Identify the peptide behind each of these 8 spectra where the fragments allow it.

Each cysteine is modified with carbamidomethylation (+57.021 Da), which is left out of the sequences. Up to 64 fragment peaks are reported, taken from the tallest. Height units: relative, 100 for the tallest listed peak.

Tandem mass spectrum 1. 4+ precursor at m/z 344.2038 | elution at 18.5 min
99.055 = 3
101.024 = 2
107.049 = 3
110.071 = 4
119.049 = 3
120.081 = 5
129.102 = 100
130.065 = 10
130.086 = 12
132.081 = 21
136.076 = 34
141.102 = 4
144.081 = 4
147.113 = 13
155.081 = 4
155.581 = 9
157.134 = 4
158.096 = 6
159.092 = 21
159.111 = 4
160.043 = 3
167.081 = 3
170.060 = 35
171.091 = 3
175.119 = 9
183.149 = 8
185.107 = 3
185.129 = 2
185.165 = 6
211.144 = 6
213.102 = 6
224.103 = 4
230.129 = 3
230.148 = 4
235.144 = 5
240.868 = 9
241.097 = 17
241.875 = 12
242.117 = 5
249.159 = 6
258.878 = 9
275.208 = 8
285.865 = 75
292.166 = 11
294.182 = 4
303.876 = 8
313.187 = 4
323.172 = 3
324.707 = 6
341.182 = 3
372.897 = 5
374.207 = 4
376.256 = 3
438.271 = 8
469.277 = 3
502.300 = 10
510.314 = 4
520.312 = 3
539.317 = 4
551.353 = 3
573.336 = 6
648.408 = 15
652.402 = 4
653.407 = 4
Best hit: WAPGSVKPIYKK
Posterior probability: 99%
Chemical formula: C67H104N16O15
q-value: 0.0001
Stretches of unproven order: W1-A2, G4-K7
Annotated peaks:
99.055 = 3 [none]
101.024 = 2 [none]
107.049 = 3 [none]
110.071 = 4 [none]
119.049 = 3 [none]
120.081 = 5 [none]
129.102 = 100 [y1-H2O]
130.065 = 10 [none]
130.086 = 12 [y1-NH3]
132.081 = 21 [none]
136.076 = 34 [imm(Y)]
141.102 = 4 [none]
144.081 = 4 [none]
147.113 = 13 [y1]
155.081 = 4 [none]
155.581 = 9 [none]
157.134 = 4 [none]
158.096 = 6 [none]
159.092 = 21 [imm(W)]
159.111 = 4 [none]
160.043 = 3 [none]
167.081 = 3 [none]
170.060 = 35 [none]
171.091 = 3 [none]
175.119 = 9 [none]
183.149 = 8 [none]
185.107 = 3 [none]
185.129 = 2 [none]
185.165 = 6 [none]
211.144 = 6 [none]
213.102 = 6 [none]
224.103 = 4 [none]
230.129 = 3 [a2]
230.148 = 4 [none]
235.144 = 5 [none]
240.868 = 9 [none]
241.097 = 17 [none]
241.875 = 12 [none]
242.117 = 5 [none]
249.159 = 6 [none]
258.878 = 9 [none]
275.208 = 8 [y2]
285.865 = 75 [none]
292.166 = 11 [none]
294.182 = 4 [none]
303.876 = 8 [none]
313.187 = 4 [none]
323.172 = 3 [none]
324.707 = 6 [y5 2+]
341.182 = 3 [PGSV internal]
372.897 = 5 [y10 3+]
374.207 = 4 [PIY internal]
376.256 = 3 [none]
438.271 = 8 [y3]
469.277 = 3 [PGSVK internal]
502.300 = 10 [KPIY internal]
510.314 = 4 [y9 2+]
520.312 = 3 [none]
539.317 = 4 [none]
551.353 = 3 [y4]
573.336 = 6 [none]
648.408 = 15 [y5]
652.402 = 4 [none]
653.407 = 4 [none]

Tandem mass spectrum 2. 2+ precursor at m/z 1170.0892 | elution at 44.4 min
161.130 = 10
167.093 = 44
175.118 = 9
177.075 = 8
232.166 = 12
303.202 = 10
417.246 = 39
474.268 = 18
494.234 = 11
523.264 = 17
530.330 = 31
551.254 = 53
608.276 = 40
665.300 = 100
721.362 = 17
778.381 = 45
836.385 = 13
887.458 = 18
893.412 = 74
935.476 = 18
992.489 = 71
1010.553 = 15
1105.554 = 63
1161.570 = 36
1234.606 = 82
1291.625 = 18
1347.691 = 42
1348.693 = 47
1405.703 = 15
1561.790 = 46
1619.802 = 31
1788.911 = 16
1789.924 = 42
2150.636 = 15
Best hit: EKISKGEYGNAGIM[Oxidation]AEVEELR
Posterior probability: 45%
Next best: LTSSCSPHHIKRSVVEAM[Oxidation]QR 20%; another sequence or form 35%
Annotated peaks for the first candidate:
161.130 = 10 [none]
167.093 = 44 [none]
175.118 = 9 [y1]
177.075 = 8 [none]
232.166 = 12 [none]
303.202 = 10 [none]
417.246 = 39 [y3]
474.268 = 18 [none]
494.234 = 11 [none]
523.264 = 17 [none]
530.330 = 31 [none]
551.254 = 53 [none]
608.276 = 40 [none]
665.300 = 100 [none]
721.362 = 17 [none]
778.381 = 45 [none]
836.385 = 13 [none]
887.458 = 18 [none]
893.412 = 74 [none]
935.476 = 18 [b8]
992.489 = 71 [b9]
1010.553 = 15 [none]
1105.554 = 63 [y9]
1161.570 = 36 [parent-NH3 2+]
1234.606 = 82 [b12]
1291.625 = 18 [none]
1347.691 = 42 [b13]
1348.693 = 47 [b13 M+1]
1405.703 = 15 [none]
1561.790 = 46 [none]
1619.802 = 31 [none]
1788.911 = 16 [none]
1789.924 = 42 [none]
2150.636 = 15 [none]

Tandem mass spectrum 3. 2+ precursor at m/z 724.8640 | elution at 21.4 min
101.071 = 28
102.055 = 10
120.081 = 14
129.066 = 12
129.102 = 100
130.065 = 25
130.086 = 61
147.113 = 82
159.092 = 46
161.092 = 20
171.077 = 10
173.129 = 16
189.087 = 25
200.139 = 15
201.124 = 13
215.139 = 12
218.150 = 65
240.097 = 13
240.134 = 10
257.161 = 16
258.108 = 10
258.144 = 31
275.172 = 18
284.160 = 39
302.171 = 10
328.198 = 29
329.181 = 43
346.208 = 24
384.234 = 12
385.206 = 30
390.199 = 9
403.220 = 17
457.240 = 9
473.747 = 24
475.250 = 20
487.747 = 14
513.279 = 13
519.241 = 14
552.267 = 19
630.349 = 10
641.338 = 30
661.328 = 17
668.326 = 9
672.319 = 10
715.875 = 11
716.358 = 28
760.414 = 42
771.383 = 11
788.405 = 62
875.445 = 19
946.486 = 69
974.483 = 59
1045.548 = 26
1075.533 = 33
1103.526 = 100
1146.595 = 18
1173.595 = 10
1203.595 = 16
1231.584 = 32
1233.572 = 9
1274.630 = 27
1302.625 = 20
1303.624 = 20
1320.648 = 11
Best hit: INREQFWEQAK
Posterior probability: 90%
Chemical formula: C65H97N19O19
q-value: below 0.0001
Stretches of unproven order: N2-R3
Annotated peaks:
101.071 = 28 [imm(Q)]
102.055 = 10 [imm(E)]
120.081 = 14 [imm(F)]
129.066 = 12 [none]
129.102 = 100 [y1-H2O]
130.065 = 25 [none]
130.086 = 61 [y1-NH3]
147.113 = 82 [y1]
159.092 = 46 [imm(W)]
161.092 = 20 [none]
171.077 = 10 [none]
173.129 = 16 [none]
189.087 = 25 [none]
200.139 = 15 [a2]
201.124 = 13 [y2-NH3]
215.139 = 12 [none]
218.150 = 65 [y2]
240.097 = 13 [EQ-H2O internal]
240.134 = 10 [none]
257.161 = 16 [none]
258.108 = 10 [EQ internal]
258.144 = 31 [none]
275.172 = 18 [none]
284.160 = 39 [none]
302.171 = 10 [none]
328.198 = 29 [y3-H2O]
329.181 = 43 [y3-NH3]
346.208 = 24 [y3]
384.234 = 12 [b3]
385.206 = 30 [none]
390.199 = 9 [none]
403.220 = 17 [none]
457.240 = 9 [y4-H2O]
473.747 = 24 [none]
475.250 = 20 [y4]
487.747 = 14 [b7 2+]
513.279 = 13 [b4]
519.241 = 14 [none]
552.267 = 19 [b8 2+]
630.349 = 10 [none]
641.338 = 30 [b5]
661.328 = 17 [y5]
668.326 = 9 [y10 2+]
672.319 = 10 [none]
715.875 = 11 [none]
716.358 = 28 [parent-NH3 2+]
760.414 = 42 [a6]
771.383 = 11 [b6-NH3]
788.405 = 62 [b6]
875.445 = 19 [none]
946.486 = 69 [a7]
974.483 = 59 [b7]
1045.548 = 26 [none]
1075.533 = 33 [a8]
1103.526 = 100 [b8]
1146.595 = 18 [none]
1173.595 = 10 [none]
1203.595 = 16 [y9-H2O]
1231.584 = 32 [b9]
1233.572 = 9 [none]
1274.630 = 27 [a10]
1302.625 = 20 [b10]
1303.624 = 20 [b10 M+1]
1320.648 = 11 [none]

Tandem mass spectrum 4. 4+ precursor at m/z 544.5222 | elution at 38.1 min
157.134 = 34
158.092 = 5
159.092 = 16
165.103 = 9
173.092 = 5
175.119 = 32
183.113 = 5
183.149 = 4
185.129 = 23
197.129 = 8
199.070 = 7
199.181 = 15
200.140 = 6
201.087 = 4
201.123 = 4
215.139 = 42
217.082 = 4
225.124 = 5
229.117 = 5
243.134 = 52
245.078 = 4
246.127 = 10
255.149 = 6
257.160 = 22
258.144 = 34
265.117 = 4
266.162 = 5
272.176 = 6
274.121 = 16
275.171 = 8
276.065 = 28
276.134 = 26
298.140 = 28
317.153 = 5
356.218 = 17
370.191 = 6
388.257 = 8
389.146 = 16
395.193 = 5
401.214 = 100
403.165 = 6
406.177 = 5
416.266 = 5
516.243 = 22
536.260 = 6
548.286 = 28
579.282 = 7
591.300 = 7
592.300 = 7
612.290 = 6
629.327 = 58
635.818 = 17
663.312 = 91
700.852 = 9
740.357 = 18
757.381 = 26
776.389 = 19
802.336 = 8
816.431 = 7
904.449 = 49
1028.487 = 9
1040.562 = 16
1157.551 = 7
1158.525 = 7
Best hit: LELLHKEYEDEIDCLQK
Posterior probability: 99%
Chemical formula: C95H151N23O33S
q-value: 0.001
Stretches of unproven order: L1-E2, L4-D10, Q16-K17
Annotated peaks:
157.134 = 34 [none]
158.092 = 5 [none]
159.092 = 16 [none]
165.103 = 9 [none]
173.092 = 5 [none]
175.119 = 32 [none]
183.113 = 5 [none]
183.149 = 4 [none]
185.129 = 23 [none]
197.129 = 8 [none]
199.070 = 7 [none]
199.181 = 15 [none]
200.140 = 6 [none]
201.087 = 4 [none]
201.123 = 4 [none]
215.139 = 42 [a2]
217.082 = 4 [none]
225.124 = 5 [b2-H2O]
229.117 = 5 [none]
243.134 = 52 [b2]
245.078 = 4 [none]
246.127 = 10 [none]
255.149 = 6 [none]
257.160 = 22 [y2-H2O]
258.144 = 34 [y2-NH3]
265.117 = 4 [none]
266.162 = 5 [none]
272.176 = 6 [none]
274.121 = 16 [none]
275.171 = 8 [y2]
276.065 = 28 [none]
276.134 = 26 [none]
298.140 = 28 [none]
317.153 = 5 [none]
356.218 = 17 [b3]
370.191 = 6 [none]
388.257 = 8 [y3]
389.146 = 16 [IDC internal]
395.193 = 5 [none]
401.214 = 100 [none]
403.165 = 6 [none]
406.177 = 5 [none]
416.266 = 5 [none]
516.243 = 22 [none]
536.260 = 6 [none]
548.286 = 28 [y4]
579.282 = 7 [none]
591.300 = 7 [none]
592.300 = 7 [none]
612.290 = 6 [none]
629.327 = 58 [none]
635.818 = 17 [b10 2+]
663.312 = 91 [y5]
700.852 = 9 [none]
740.357 = 18 [none]
757.381 = 26 [none]
776.389 = 19 [y6]
802.336 = 8 [none]
816.431 = 7 [none]
904.449 = 49 [none]
1028.487 = 9 [none]
1040.562 = 16 [none]
1157.551 = 7 [none]
1158.525 = 7 [none]

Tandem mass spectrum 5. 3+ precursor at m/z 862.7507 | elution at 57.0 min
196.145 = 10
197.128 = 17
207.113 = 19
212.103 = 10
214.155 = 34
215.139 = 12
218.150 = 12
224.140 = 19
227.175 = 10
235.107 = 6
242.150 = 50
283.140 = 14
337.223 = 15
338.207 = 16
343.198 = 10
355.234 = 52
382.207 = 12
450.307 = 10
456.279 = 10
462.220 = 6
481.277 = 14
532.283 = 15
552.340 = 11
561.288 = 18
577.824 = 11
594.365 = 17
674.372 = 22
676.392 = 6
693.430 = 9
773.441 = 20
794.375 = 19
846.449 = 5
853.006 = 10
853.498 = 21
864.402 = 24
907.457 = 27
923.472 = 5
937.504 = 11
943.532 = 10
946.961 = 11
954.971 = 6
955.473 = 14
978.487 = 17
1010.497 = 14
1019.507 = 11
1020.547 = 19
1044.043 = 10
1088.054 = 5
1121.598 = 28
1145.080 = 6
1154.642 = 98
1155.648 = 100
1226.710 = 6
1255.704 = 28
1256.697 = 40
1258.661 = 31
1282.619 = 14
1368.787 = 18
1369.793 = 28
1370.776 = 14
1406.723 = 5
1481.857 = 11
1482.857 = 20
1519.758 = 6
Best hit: FSDSLQEM[Oxidation]INFHTILFDQTQR
Posterior probability: 90%
Chemical formula: C114H172N30O37S
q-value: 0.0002
Stretches of unproven order: F1-S2, D3-Q6, E7-I9, N10-F11, F16-D17, Q18-R21
Annotated peaks:
196.145 = 10 [none]
197.128 = 17 [none]
207.113 = 19 [a2]
212.103 = 10 [none]
214.155 = 34 [none]
215.139 = 12 [none]
218.150 = 12 [none]
224.140 = 19 [none]
227.175 = 10 [none]
235.107 = 6 [b2]
242.150 = 50 [none]
283.140 = 14 [none]
337.223 = 15 [none]
338.207 = 16 [none]
343.198 = 10 [none]
355.234 = 52 [none]
382.207 = 12 [none]
450.307 = 10 [none]
456.279 = 10 [none]
462.220 = 6 [none]
481.277 = 14 [none]
532.283 = 15 [y4]
552.340 = 11 [none]
561.288 = 18 [none]
577.824 = 11 [none]
594.365 = 17 [none]
674.372 = 22 [none]
676.392 = 6 [none]
693.430 = 9 [none]
773.441 = 20 [none]
794.375 = 19 [y6]
846.449 = 5 [none]
853.006 = 10 [none]
853.498 = 21 [none]
864.402 = 24 [none]
907.457 = 27 [y7]
923.472 = 5 [none]
937.504 = 11 [none]
943.532 = 10 [none]
946.961 = 11 [none]
954.971 = 6 [y15 2+]
955.473 = 14 [none]
978.487 = 17 [none]
1010.497 = 14 [y16-NH3 2+]
1019.507 = 11 [none]
1020.547 = 19 [y8]
1044.043 = 10 [none]
1088.054 = 5 [none]
1121.598 = 28 [y9]
1145.080 = 6 [none]
1154.642 = 98 [none]
1155.648 = 100 [none]
1226.710 = 6 [none]
1255.704 = 28 [none]
1256.697 = 40 [none]
1258.661 = 31 [y10]
1282.619 = 14 [none]
1368.787 = 18 [none]
1369.793 = 28 [none]
1370.776 = 14 [none]
1406.723 = 5 [none]
1481.857 = 11 [none]
1482.857 = 20 [none]
1519.758 = 6 [y12]

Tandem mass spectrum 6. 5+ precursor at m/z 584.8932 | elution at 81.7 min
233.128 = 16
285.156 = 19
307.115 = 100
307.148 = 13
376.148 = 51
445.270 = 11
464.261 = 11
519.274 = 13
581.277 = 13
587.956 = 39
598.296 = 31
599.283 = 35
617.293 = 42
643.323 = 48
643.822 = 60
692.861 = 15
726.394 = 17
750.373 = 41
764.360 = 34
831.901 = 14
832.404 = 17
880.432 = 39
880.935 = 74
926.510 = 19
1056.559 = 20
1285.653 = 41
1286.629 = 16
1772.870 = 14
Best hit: SPPYTAFLGNLPYDVTEESIKEFFR
Posterior probability: 90%
Chemical formula: C137H198N30O41
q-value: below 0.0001
Stretches of unproven order: S1-A6, L8-L11, T16-E18, S19-I20, E22-R25
Annotated peaks:
233.128 = 16 [none]
285.156 = 19 [LGN internal]
307.115 = 100 [none]
307.148 = 13 [none]
376.148 = 51 [PYD internal]
445.270 = 11 [none]
464.261 = 11 [none]
519.274 = 13 [y8-H2O 2+]
581.277 = 13 [y4-NH3]
587.956 = 39 [none]
598.296 = 31 [y4]
599.283 = 35 [b6-H2O]
617.293 = 42 [b6]
643.323 = 48 [y10 2+]
643.822 = 60 [y10 2+ M+1]
692.861 = 15 [y11 2+]
726.394 = 17 [y5]
750.373 = 41 [y12 2+]
764.360 = 34 [b7]
831.901 = 14 [y13 2+]
832.404 = 17 [y13 2+ M+1]
880.432 = 39 [y14 2+]
880.935 = 74 [y14 2+ M+1]
926.510 = 19 [y7]
1056.559 = 20 [none]
1285.653 = 41 [y10]
1286.629 = 16 [none]
1772.870 = 14 [none]

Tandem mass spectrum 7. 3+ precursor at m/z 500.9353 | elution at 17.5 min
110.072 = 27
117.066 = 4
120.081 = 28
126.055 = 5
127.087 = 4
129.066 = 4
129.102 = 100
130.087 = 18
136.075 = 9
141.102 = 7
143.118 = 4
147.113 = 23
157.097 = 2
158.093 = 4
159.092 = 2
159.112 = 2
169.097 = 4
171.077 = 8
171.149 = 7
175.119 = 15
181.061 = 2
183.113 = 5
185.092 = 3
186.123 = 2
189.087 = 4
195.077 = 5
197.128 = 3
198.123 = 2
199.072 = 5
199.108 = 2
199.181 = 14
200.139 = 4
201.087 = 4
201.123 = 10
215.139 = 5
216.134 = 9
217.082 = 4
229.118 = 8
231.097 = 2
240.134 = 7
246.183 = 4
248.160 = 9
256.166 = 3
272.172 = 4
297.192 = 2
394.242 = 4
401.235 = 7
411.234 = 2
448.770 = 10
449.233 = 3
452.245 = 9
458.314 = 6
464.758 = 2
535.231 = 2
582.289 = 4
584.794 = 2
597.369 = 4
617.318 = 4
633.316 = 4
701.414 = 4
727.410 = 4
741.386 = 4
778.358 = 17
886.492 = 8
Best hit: SKVEETTEHLVTK
Posterior probability: 90%
Chemical formula: C64H109N17O24
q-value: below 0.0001
Stretches of unproven order: S1-K2, V3-E5, T6-E8, H9-V11
Annotated peaks:
110.072 = 27 [imm(H)]
117.066 = 4 [none]
120.081 = 28 [none]
126.055 = 5 [none]
127.087 = 4 [none]
129.066 = 4 [none]
129.102 = 100 [y1-H2O]
130.087 = 18 [y1-NH3]
136.075 = 9 [none]
141.102 = 7 [none]
143.118 = 4 [none]
147.113 = 23 [y1]
157.097 = 2 [none]
158.093 = 4 [none]
159.092 = 2 [none]
159.112 = 2 [none]
169.097 = 4 [none]
171.077 = 8 [none]
171.149 = 7 [none]
175.119 = 15 [none]
181.061 = 2 [none]
183.113 = 5 [none]
185.092 = 3 [none]
186.123 = 2 [none]
189.087 = 4 [none]
195.077 = 5 [none]
197.128 = 3 [none]
198.123 = 2 [b2-H2O]
199.072 = 5 [none]
199.108 = 2 [b2-NH3]
199.181 = 14 [none]
200.139 = 4 [none]
201.087 = 4 [none]
201.123 = 10 [none]
215.139 = 5 [none]
216.134 = 9 [b2]
217.082 = 4 [none]
229.118 = 8 [none]
231.097 = 2 [none]
240.134 = 7 [none]
246.183 = 4 [none]
248.160 = 9 [y2]
256.166 = 3 [none]
272.172 = 4 [none]
297.192 = 2 [b3-H2O]
394.242 = 4 [none]
401.235 = 7 [none]
411.234 = 2 [none]
448.770 = 10 [none]
449.233 = 3 [none]
452.245 = 9 [none]
458.314 = 6 [none]
464.758 = 2 [y8 2+]
535.231 = 2 [none]
582.289 = 4 [none]
584.794 = 2 [y10-H2O 2+]
597.369 = 4 [y5]
617.318 = 4 [none]
633.316 = 4 [none]
701.414 = 4 [none]
727.410 = 4 [none]
741.386 = 4 [none]
778.358 = 17 [none]
886.492 = 8 [none]

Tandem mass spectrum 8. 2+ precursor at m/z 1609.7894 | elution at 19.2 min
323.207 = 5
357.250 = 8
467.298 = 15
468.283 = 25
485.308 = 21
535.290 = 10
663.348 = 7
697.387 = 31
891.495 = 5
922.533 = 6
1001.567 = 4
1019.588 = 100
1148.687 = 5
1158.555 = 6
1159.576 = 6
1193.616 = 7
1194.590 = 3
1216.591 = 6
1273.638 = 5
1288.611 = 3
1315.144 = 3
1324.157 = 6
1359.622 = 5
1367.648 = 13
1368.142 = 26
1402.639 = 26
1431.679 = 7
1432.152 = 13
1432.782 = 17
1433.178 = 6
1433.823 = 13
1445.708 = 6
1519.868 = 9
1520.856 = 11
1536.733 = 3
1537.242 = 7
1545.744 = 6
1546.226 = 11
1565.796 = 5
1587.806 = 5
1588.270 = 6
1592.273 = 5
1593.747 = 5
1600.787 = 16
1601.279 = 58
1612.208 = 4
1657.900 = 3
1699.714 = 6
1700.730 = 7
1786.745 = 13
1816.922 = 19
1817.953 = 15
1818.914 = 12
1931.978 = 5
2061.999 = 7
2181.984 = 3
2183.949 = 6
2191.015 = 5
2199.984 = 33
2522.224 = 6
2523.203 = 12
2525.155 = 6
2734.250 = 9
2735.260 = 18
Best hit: SLENETLNKEEDCHSPTSKPPKPDQPLK
Posterior probability: 90%
Chemical formula: C136H220N38O50S
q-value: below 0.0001
Stretches of unproven order: S1-L7, K9-E10, C13-H14, P16-K19, P21-K22, P23-D24, P26-L27
Annotated peaks:
323.207 = 5 [KPP internal]
357.250 = 8 [y3]
467.298 = 15 [y4-H2O]
468.283 = 25 [y4-NH3]
485.308 = 21 [y4]
535.290 = 10 [PPKPD internal]
663.348 = 7 [PPKPDQ internal]
697.387 = 31 [y6]
891.495 = 5 [none]
922.533 = 6 [y8]
1001.567 = 4 [y9-H2O]
1019.588 = 100 [y9]
1148.687 = 5 [none]
1158.555 = 6 [b10]
1159.576 = 6 [y20 2+]
1193.616 = 7 [none]
1194.590 = 3 [none]
1216.591 = 6 [y21 2+]
1273.638 = 5 [none]
1288.611 = 3 [none]
1315.144 = 3 [y23-NH3 2+]
1324.157 = 6 [none]
1359.622 = 5 [none]
1367.648 = 13 [b24 2+]
1368.142 = 26 [b24 2+ M+1]
1402.639 = 26 [b12]
1431.679 = 7 [b25 2+]
1432.152 = 13 [none]
1432.782 = 17 [none]
1433.178 = 6 [none]
1433.823 = 13 [none]
1445.708 = 6 [none]
1519.868 = 9 [y14]
1520.856 = 11 [none]
1536.733 = 3 [b27 2+]
1537.242 = 7 [b27 2+ M+1]
1545.744 = 6 [none]
1546.226 = 11 [none]
1565.796 = 5 [none]
1587.806 = 5 [none]
1588.270 = 6 [none]
1592.273 = 5 [none]
1593.747 = 5 [none]
1600.787 = 16 [parent-H2O 2+]
1601.279 = 58 [parent-NH3 2+]
1612.208 = 4 [none]
1657.900 = 3 [none]
1699.714 = 6 [b14]
1700.730 = 7 [b14 M+1]
1786.745 = 13 [b15]
1816.922 = 19 [y16]
1817.953 = 15 [none]
1818.914 = 12 [none]
1931.978 = 5 [y17]
2061.999 = 7 [none]
2181.984 = 3 [b19-H2O]
2183.949 = 6 [none]
2191.015 = 5 [none]
2199.984 = 33 [b19]
2522.224 = 6 [b22]
2523.203 = 12 [none]
2525.155 = 6 [none]
2734.250 = 9 [b24]
2735.260 = 18 [b24 M+1]

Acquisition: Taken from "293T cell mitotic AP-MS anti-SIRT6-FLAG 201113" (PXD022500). Organism of origin: Homo sapiens. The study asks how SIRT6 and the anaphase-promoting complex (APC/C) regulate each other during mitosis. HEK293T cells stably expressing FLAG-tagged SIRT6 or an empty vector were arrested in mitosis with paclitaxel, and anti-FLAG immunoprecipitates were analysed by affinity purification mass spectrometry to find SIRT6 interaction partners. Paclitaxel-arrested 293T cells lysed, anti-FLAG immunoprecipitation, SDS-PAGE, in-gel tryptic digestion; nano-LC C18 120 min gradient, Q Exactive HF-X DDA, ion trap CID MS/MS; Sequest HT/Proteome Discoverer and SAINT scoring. Recorded for this sample: strain: HEK293T; material: cells; treatment: paclitaxel (mitotic arrest); time: mitosis; medium: DMEM with 10% fetal bovine serum; extract: anti-FLAG immunoprecipitation, in-gel digest. The enzyme used for digestion was trypsin. Ions fragmented via HCD.